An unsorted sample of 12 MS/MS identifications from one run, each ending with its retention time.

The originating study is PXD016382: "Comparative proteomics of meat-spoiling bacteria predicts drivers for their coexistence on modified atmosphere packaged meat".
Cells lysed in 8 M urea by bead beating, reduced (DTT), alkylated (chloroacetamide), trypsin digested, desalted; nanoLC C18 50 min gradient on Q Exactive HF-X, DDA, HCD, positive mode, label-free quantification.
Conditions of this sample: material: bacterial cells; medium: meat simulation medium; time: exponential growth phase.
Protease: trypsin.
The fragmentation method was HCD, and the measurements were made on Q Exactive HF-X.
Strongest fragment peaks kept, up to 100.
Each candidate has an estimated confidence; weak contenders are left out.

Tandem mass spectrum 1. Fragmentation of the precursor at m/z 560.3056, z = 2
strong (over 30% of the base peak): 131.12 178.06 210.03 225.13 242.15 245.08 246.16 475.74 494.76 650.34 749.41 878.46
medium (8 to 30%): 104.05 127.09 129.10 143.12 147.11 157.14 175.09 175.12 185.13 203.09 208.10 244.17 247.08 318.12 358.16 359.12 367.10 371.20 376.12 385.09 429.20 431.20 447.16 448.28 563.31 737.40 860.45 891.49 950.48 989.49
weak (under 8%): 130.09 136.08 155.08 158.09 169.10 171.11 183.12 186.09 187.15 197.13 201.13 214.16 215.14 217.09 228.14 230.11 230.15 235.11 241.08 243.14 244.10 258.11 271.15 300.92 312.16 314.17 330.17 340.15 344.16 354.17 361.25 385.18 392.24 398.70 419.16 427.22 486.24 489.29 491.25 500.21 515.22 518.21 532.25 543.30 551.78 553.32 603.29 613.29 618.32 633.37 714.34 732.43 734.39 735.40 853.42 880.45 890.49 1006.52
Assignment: LQEVSDSITK (near certain, 99%)
Peak identities: 129.10: y1-18, 130.09: y1-17, 147.11: y1, 214.16: a2, 225.13: b2-17, 230.15: y2-18, 242.15: b2, 354.17: b3-17, 361.25: y3, 371.20: b3, 448.28: y4, 494.76: y9-18(2+), 563.31: y5, 650.34: y6, 749.41: y7, 860.45: y8-18, 878.46: y8, 989.49: y9-17, 1006.52: y9
Eluted at 34.2 min

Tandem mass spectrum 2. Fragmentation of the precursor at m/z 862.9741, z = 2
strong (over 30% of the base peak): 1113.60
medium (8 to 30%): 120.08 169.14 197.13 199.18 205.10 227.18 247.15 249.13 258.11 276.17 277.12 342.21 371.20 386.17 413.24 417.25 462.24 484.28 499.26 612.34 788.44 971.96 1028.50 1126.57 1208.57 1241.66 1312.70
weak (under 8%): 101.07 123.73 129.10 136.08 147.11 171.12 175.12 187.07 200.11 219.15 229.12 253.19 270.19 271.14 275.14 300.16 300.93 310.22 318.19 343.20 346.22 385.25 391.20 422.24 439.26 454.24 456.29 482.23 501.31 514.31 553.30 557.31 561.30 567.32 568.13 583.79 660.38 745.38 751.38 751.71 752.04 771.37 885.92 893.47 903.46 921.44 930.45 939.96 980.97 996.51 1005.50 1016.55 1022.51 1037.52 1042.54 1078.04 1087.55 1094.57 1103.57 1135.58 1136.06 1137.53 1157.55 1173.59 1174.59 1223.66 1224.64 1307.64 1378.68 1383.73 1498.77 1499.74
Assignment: LIDAAQPLDQVVADTR (near certain, 99%)
Peak identities: 101.07: imm Q, 171.12: int. VA, 175.12: y1, 187.07: int. DA, 199.18: a2, 200.11: int. AQ, 227.18: b2, 229.12: int. ID, 258.11: int. DAA, 270.19: int. VVA, 271.14: int. AAQ, 276.17: y2, 300.16: int. IDA, 342.21: b3, 371.20: int. IDAA, 385.25: a4, 386.17: int. DAAQ, 391.20: y3, 413.24: b4, 454.24: int. QPLD, 456.29: a5, 462.24: y4, 484.28: b5, 553.30: int. PLDQV, 557.31: y10(2+), 561.30: y5, 612.34: b6, 660.38: y6, 788.44: y7, 903.46: y8, 1016.55: y9, 1113.60: y10, 1223.66: y11-18, 1224.64: y11-17, 1241.66: y11, 1312.70: y12, 1383.73: y13, 1498.77: y14
Probable co-eluting peptide: FVVAVADENYNVVER, 2+, precursor 862.44. Ions: 247.15: b2, 346.22: b3, 417.25: b4, 1022.51: y8, 1137.53: y9, 1208.57: y10, 1307.64: y11, 1378.68: y12
Eluted at 53.6 min

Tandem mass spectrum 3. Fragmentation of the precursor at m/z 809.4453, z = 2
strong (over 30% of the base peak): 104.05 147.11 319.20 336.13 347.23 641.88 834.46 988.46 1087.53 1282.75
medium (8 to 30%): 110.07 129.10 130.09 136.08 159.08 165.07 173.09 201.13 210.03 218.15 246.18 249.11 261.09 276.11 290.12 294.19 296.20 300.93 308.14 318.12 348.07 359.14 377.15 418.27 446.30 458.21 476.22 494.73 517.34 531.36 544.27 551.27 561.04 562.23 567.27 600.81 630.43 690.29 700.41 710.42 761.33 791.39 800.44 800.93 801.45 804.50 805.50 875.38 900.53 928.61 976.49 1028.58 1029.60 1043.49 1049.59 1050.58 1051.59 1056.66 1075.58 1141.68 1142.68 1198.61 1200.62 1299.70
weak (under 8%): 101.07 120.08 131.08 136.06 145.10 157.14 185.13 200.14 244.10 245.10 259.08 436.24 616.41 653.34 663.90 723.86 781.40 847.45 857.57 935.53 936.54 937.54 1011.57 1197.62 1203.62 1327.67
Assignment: (pyro)-QSHPEQANIVIVTAK (near certain, 99%)
Peak identities: 101.07: imm Q, 110.07: imm H, 129.10: y1-18, 130.09: y1-17, 145.10: int. TA-28, 147.11: y1, 173.09: int. TA, 200.14: y2-18, 201.13: y2-17, 218.15: y2, 308.14: a3, 318.12: b3-18, 319.20: y3, 336.13: b3, 418.27: y4, 494.73: b9(2+), 531.36: y5, 544.27: b10(2+), 562.23: b5, 600.81: b11(2+), 630.43: y6, 641.88: y12(2+), 653.34: int. PEQANI, 690.29: b6, 710.42: y13(2+), 761.33: b7, 800.44: precursor-18(2+), 800.93: precursor-17(2+), 875.38: b8, 988.46: b9, 1056.66: y10, 1087.53: b10, 1200.62: b11, 1282.75: y12, 1299.70: b12
Probable co-eluting peptide: SAMEM(ox)NMSTVAVTVK, 2+, precursor 807.89. Ions: 159.08: b2, 246.18: y2, 290.12: b3, 347.23: y3, 446.30: y4, 517.34: y5, 616.41: y6, 804.50: y8
Eluted at 43.1 min

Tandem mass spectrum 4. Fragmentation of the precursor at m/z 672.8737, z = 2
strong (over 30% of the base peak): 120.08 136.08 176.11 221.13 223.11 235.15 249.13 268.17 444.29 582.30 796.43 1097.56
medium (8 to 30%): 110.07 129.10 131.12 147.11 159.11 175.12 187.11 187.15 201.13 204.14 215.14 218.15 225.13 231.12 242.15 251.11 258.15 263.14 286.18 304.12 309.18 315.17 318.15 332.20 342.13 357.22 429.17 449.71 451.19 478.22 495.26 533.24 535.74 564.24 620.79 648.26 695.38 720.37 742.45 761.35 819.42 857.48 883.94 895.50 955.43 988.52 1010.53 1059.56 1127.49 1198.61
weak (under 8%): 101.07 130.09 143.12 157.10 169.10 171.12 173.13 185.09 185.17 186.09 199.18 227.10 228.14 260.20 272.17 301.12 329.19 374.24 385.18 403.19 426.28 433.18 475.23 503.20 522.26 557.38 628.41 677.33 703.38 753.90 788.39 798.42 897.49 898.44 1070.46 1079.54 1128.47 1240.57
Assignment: VSVAMDNAIPSIK (near certain, 99%)
Peak identities: 129.10: y1-18, 130.09: y1-17, 147.11: y1, 159.11: a2, 169.10: b2-18, 187.11: b2, 258.15: int. SVA, 260.20: y2, 268.17: b3-18, 286.18: b3, 301.12: int. DNA, 357.22: b4, 426.28: y4-18, 444.29: y4, 557.38: y5, 628.41: y6, 742.45: y7, 857.48: y8, 988.52: y9, 1059.56: y10
Probable co-eluting peptide: FTSDVTLSYQGK, 2+, precursor 673.34. Ions: 204.14: y2, 249.13: b2, 332.20: y3, 451.19: b4, 495.26: y4, 582.30: y5, 695.38: y6, 796.43: y7, 895.50: y8, 1010.53: y9, 1097.56: y10, 1198.61: y11
Eluted at 49.0 min

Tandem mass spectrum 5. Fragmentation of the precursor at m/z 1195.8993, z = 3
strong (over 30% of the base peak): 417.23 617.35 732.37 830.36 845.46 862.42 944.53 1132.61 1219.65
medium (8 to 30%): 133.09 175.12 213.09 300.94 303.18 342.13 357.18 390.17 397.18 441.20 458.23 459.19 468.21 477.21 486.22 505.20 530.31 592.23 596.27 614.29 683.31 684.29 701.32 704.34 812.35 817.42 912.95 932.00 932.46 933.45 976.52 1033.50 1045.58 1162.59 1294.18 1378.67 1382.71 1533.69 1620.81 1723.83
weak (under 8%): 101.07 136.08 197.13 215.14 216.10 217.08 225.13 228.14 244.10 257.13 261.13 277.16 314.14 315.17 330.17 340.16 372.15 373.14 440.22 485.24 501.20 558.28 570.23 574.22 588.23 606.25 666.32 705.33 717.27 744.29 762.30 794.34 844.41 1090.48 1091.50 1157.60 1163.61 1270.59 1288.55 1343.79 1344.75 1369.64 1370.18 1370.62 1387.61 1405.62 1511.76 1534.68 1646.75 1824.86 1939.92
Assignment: EIDGAQSEPYESVQIDTPDEYSSTVIDSLNQR (near certain, 99%)
Peak identities: 101.07: imm Q, 136.08: imm Y, 175.12: y1, 213.09: int. PD, 215.14: a2, 216.10: int. QS, 217.08: int. SE, 225.13: b2-18, 228.14: int. VQ, 244.10: int. DGA, 257.13: int. GAQ, 261.13: int. PY, 303.18: y2, 314.14: int. SEP, 315.17: int. SVQ, 330.17: a3, 340.16: b3-18, 342.13: int. PDE, 357.18: int. QID, 390.17: int. EPY, 397.18: b4-18, 417.23: y3, 458.23: a5, 468.21: b5-18, 477.21: int. SEPY, 486.22: b5, 505.20: int. PDEY, 530.31: y4, 592.23: int. PDEYS, 596.27: b6-18, 614.29: b6, 617.35: y5, 683.31: b7-18, 684.29: b7-17, 701.32: b7, 704.34: int. PYESVQ, 732.37: y6, 812.35: b8-18, 830.36: b8, 845.46: y7, 862.42: y15(2+), 912.95: y16(2+), 944.53: y8, 1045.58: y9, 1090.48: b10, 1132.61: y10, 1219.65: y11, 1288.55: b12-18, 1378.67: y24(2+), 1382.71: y12, 1387.61: b13-18, 1405.62: b13, 1511.76: y13, 1533.69: b14, 1723.83: y15, 1939.92: y17
Eluted at 56.8 min

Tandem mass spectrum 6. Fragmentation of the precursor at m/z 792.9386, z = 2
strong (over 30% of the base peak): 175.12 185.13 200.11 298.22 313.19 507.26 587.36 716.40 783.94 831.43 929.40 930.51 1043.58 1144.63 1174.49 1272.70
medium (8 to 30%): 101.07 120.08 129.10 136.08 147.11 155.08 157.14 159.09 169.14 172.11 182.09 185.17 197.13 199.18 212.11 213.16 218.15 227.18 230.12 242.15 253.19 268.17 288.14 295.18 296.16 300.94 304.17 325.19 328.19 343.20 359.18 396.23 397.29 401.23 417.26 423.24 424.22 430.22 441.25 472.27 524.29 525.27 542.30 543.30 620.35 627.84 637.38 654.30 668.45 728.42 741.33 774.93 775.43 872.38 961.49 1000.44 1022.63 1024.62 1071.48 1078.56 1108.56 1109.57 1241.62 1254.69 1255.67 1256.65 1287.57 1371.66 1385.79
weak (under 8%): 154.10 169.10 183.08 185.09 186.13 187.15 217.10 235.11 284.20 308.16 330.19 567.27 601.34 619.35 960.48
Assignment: QAIQTLVDEGLLER (very likely, 90%)
Peak identities: 101.07: a1, 157.14: int. AI-28, 172.11: a2, 175.12: y1, 182.09: b2-18, 183.08: b2-17, 185.13: int. AI, 185.17: int. LV-28, 199.18: int. LL-28, 200.11: b2, 212.11: int. QT-18, 213.16: int. LV, 227.18: int. LL, 230.12: int. QT, 242.15: int. IQ, 284.20: int. GLL, 295.18: b3-18, 296.16: b3-17, 304.17: y2, 313.19: b3, 325.19: int. IQT-18, 328.19: int. LVD, 343.20: int. IQT, 423.24: b4-18, 424.22: b4-17, 441.25: b4, 524.29: b5-18, 525.27: b5-17, 542.30: b5, 587.36: y5, 627.84: y11-18(2+), 637.38: b6-18, 716.40: y6, 783.94: precursor-18(2+), 831.43: y7, 930.51: y8, 1043.58: y9, 1144.63: y10, 1254.69: y11-18, 1255.67: y11-17, 1272.70: y11, 1385.79: y12
Eluted at 55.8 min

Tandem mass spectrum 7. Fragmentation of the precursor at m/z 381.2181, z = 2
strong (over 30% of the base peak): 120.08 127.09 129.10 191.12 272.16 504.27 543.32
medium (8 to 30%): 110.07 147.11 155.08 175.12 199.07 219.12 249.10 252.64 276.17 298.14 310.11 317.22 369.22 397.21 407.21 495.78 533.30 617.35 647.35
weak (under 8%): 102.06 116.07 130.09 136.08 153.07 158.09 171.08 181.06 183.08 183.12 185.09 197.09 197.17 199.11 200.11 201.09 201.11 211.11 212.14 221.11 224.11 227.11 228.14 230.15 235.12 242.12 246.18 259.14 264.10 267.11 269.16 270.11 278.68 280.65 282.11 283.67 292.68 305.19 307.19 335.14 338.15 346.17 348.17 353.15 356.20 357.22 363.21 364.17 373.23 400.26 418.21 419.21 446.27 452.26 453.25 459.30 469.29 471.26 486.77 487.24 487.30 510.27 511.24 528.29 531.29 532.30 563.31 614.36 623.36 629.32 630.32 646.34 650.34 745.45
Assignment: FAPEAVK (near certain, 99%)
Peak identities: 102.06: imm E, 120.08: imm F, 129.10: y1-18, 130.09: y1-17, 147.11: y1, 191.12: a2, 219.12: b2, 246.18: y2, 272.16: y5(2+), 298.14: int. APE, 317.22: y3, 397.21: int. PEAV, 446.27: y4, 543.32: y5, 614.36: y6
Probable co-eluting peptide: GPSGTKLPMTR, 3+, precursor 382.21. Ions: 155.08: b2, 175.12: y1, 242.12: b3, 276.17: y2, 407.21: y3, 504.27: y4, 528.29: b6, 617.35: y5, 745.45: y6
Eluted at 31.0 min

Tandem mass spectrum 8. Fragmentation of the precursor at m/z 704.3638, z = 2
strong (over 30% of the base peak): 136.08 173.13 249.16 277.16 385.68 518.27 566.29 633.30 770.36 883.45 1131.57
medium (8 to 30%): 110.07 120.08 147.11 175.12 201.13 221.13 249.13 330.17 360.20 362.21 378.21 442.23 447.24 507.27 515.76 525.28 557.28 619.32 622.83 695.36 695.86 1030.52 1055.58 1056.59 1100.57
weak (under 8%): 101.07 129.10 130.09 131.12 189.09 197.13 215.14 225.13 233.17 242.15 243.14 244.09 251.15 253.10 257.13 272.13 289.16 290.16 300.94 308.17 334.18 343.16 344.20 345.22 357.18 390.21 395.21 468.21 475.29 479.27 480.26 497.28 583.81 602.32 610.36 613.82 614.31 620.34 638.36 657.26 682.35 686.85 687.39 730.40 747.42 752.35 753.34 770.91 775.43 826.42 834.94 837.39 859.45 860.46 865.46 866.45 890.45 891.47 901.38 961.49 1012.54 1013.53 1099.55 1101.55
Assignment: YLTFLHDAGTNR (near certain, 99%)
Peak identities: 110.07: imm H, 120.08: imm F, 136.08: imm Y, 175.12: y1, 197.13: int. LT-18, 215.14: int. LT, 221.13: int. TF-28, 244.09: int. DAG, 249.13: int. TF, 249.16: a2, 251.15: int. LH, 253.10: int. HD, 277.16: b2, 289.16: y2, 344.20: int. LTF-18, 360.20: b3-18, 362.21: int. LTF, 378.21: b3, 385.68: y7(2+), 390.21: y3, 442.23: y8(2+), 447.24: y4, 475.29: int. LTFL, 497.28: a4, 507.27: b4-18, 515.76: y9(2+), 518.27: y5, 525.28: b4, 557.28: y10-18(2+), 566.29: y10(2+), 613.82: y11-18(2+), 622.83: y11(2+), 633.30: y6, 638.36: b5, 695.36: precursor-18(2+), 695.86: precursor-18(2+) M+1, 747.42: a6, 752.35: y7-18, 753.34: y7-17, 770.36: y7, 775.43: b6, 883.45: y8, 890.45: b7, 961.49: b8, 1030.52: y9, 1101.55: b10-18, 1131.57: y10
Eluted at 43.7 min

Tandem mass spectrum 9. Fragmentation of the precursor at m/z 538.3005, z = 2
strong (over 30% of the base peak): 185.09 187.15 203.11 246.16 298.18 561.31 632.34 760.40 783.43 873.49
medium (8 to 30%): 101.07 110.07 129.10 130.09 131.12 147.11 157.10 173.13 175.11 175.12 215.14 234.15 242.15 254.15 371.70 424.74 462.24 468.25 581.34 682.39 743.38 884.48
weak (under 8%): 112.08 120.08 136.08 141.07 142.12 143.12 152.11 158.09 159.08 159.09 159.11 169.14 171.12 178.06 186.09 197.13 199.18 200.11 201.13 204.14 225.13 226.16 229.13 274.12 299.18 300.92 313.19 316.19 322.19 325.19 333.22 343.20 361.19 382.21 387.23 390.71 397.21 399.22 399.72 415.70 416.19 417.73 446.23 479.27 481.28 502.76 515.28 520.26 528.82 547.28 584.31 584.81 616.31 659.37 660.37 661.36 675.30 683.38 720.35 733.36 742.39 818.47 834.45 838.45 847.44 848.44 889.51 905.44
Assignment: TTLQAVTDAR (near certain, 99%)
Peak identities: 101.07: imm Q, 143.12: int. AV-28, 158.09: y1-17, 171.12: int. AV, 173.13: int. VT-28, 175.11: a2, 175.12: y1, 185.09: b2-18, 187.15: int. TL-28, 197.13: int. TL-18, 200.11: int. QA, 201.13: int. VT, 203.11: b2, 215.14: int. TL, 229.13: y2-17, 242.15: int. LQ, 246.16: y2, 298.18: b3-18, 313.19: int. LQA, 316.19: b3, 325.19: int. TLQ-18, 343.20: int. TLQ, 361.19: y3, 371.70: y7-18(2+), 462.24: y4, 479.27: y9-17(2+), 515.28: b5, 561.31: y5, 632.34: y6, 742.39: y7-18, 743.38: y7-17, 760.40: y7, 873.49: y8
Eluted at 35.6 min

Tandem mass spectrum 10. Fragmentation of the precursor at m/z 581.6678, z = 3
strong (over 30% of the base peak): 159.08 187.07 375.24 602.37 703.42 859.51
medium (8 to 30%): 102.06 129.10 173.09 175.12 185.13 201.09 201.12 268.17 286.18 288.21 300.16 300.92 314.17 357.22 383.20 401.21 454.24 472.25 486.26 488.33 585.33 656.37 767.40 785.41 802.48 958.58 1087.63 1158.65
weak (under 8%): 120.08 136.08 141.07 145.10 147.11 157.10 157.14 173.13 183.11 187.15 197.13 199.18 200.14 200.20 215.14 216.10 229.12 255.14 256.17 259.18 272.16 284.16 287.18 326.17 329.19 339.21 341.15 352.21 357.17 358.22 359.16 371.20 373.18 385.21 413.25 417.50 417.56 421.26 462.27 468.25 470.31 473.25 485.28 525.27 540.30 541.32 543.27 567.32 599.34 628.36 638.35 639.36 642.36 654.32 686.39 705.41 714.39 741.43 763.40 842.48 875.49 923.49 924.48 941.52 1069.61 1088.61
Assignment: DALTALAEVGVTNLSLR (near certain, 99%)
Peak identities: 102.06: imm E, 129.10: int. VG-28, 145.10: int. TA-28, 157.10: int. VG, 157.14: int. AL-28, 159.08: a2, 173.09: int. TA, 173.13: int. VT-28, 175.12: y1, 183.11: int. VT-18, 185.13: int. AL, 187.07: b2, 187.15: int. LT-28, 197.13: int. LT-18, 201.09: int. AE, 201.12: int. VT, 215.14: int. LT, 216.10: int. TN, 229.12: int. EV, 256.17: int. ALA, 268.17: int. ALT-18, 272.16: a3, 286.18: int. ALT, 288.21: y2, 300.16: b3, 314.17: int. LAE, 329.19: int. TNL, 352.21: y6(2+), 357.22: int. ALTA, 358.22: y3-17, 375.24: y3, 383.20: b4-18, 385.21: int. ALAE, 401.21: b4, 413.25: int. LAEV, 421.26: y8-18(2+), 454.24: b5-18, 472.25: b5, 488.33: y4, 567.32: b6-18, 585.33: b6, 602.37: y5, 656.37: b7, 686.39: y6-17, 703.42: y6, 767.40: b8-18, 785.41: b8, 802.48: y7, 842.48: y8-17, 859.51: y8, 923.49: b10-18, 958.58: y9, 1069.61: y10-18, 1087.63: y10, 1158.65: y11
Eluted at 65.3 min

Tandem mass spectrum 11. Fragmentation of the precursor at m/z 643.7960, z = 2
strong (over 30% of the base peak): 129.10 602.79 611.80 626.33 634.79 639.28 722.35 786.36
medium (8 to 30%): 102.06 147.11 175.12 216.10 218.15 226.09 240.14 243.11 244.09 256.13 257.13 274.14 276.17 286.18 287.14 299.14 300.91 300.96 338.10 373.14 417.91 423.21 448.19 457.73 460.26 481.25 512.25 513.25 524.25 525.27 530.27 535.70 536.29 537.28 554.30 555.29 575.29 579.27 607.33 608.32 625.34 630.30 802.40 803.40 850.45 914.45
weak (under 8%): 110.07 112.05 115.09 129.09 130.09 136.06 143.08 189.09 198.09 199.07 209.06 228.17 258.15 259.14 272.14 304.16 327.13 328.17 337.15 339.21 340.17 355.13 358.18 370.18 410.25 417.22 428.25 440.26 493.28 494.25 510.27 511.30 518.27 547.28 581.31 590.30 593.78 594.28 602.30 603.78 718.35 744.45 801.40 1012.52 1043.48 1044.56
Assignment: ENEKFDTM(ox)TR (near certain, 99%)
Peak identities: 102.06: a1, 175.12: y1, 216.10: a2, 226.09: b2-18, 244.09: b2, 259.14: y2-17, 276.17: y2, 355.13: b3-18, 373.14: b3, 423.21: y3, 457.73: y7(2+), 460.26: y4-64, 513.25: y8-18(2+), 524.25: y4, 547.28: y9-64(2+), 575.29: y5-64, 579.27: y9(2+), 611.80: precursor-64(2+), 630.30: b5-18, 634.79: precursor-18(2+), 639.28: y5, 722.35: y6-64, 786.36: y6, 850.45: y7-64, 914.45: y7, 1043.48: y8
Eluted at 25.0 min

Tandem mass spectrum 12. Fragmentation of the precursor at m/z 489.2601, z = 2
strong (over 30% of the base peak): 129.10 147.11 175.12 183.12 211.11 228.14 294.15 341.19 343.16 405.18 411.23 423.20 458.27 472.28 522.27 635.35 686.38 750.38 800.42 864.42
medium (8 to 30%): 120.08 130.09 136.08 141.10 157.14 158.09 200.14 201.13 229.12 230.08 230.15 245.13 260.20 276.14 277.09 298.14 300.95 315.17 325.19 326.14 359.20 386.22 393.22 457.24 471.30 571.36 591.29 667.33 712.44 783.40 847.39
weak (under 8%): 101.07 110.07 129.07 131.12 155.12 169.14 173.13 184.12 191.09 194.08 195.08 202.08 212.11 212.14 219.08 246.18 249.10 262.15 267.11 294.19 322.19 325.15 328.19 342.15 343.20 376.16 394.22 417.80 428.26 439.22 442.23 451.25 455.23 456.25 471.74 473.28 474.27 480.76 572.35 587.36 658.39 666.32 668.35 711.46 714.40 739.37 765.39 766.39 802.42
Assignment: LNDIVEM(ox)K (near certain, 99%)
Peak identities: 129.10: y1-18, 130.09: y1-17, 147.11: y1, 200.14: a2, 201.13: int. DI-28, 202.08: int. ND-28, 211.11: b2-17, 228.14: b2, 229.12: int. DI, 230.08: int. ND, 230.15: y2-64, 276.14: y2-18, 277.09: int. EM(ox), 294.15: y2, 315.17: a3, 325.15: b3-18, 326.14: b3-17, 328.19: int. DIV, 343.16: b3, 376.16: int. VEM(ox), 405.18: y3-18, 423.20: y3, 428.26: a4, 439.22: b4-17, 442.23: int. NDIV, 456.25: b4, 457.24: int. DIVE, 458.27: y4-64, 522.27: y4, 635.35: y5, 686.38: y6-64, 750.38: y6, 800.42: y7-64, 847.39: y7-17, 864.42: y7
Eluted at 32.7 min